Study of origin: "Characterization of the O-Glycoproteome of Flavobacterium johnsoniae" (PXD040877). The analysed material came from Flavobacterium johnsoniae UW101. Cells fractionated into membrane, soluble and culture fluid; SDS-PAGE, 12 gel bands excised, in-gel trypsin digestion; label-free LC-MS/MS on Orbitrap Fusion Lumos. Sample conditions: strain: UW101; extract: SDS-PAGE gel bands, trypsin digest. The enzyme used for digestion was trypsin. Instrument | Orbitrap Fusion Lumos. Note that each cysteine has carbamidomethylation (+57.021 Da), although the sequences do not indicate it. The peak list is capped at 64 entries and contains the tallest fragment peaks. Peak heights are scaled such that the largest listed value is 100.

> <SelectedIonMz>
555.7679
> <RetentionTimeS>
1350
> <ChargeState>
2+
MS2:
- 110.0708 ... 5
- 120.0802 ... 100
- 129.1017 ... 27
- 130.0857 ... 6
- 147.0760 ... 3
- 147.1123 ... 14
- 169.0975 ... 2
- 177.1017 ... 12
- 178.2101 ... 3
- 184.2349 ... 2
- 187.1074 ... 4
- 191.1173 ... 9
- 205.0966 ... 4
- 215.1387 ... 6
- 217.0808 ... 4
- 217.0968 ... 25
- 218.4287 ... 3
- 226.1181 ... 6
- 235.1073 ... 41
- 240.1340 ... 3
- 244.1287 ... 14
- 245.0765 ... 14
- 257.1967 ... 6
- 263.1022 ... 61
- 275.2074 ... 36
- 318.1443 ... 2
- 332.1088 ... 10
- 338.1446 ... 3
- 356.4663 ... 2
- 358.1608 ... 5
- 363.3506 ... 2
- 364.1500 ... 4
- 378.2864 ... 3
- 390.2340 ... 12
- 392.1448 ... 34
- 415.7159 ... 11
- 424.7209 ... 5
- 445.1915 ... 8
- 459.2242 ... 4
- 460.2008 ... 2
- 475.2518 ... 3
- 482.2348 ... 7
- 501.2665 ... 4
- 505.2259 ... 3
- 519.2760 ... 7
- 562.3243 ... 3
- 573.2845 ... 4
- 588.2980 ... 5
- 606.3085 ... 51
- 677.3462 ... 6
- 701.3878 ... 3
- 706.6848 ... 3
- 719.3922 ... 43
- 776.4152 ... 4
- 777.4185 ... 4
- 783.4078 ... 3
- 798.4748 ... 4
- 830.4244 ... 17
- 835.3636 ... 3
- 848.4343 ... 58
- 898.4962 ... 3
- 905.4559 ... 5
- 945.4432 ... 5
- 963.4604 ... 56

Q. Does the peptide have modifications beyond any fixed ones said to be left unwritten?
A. No reportable modification.

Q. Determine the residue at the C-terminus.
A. K (lysine).

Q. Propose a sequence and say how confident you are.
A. {"FDELSEDKK": "very strong, 99%"}

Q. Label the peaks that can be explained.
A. 147.1123 (y1); 275.2074 (y2); 390.2340 (y3); 519.2760 (y4); 606.3085 (y5); 719.3922 (y6); 848.4343 (y7); 424.7209 (y7++); 963.4604 (y8); 482.2348 (y8++); 263.1022 (b2); 392.1448 (b3); 505.2259 (b4); 129.1017 (y1-H2O); 130.0857 (y1-NH3); 257.1967 (y2-H2O); 501.2665 (y4-H2O); 588.2980 (y5-H2O); 701.3878 (y6-H2O); 830.4244 (y7-H2O); 415.7159 (y7-H2O++); 945.4432 (y8-H2O); 235.1073 (a2); 364.1500 (a3); 217.0808 (int SE); 244.1287 (int DK); 245.0765 (int DE); 332.1088 (int SED); 358.1608 (int DEL); 445.1915 (int DELS); 460.2008 (int SEDK); 120.0802 (imm(F))

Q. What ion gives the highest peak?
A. The peak at m/z 120.0802 is assigned to imm(F), which represents the immonium ion of phenylalanine.

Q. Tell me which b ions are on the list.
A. b2, b3 and b4.

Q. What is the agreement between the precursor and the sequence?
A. That is an error of -2.5 ppm, since the calculated m/z is 555.7693.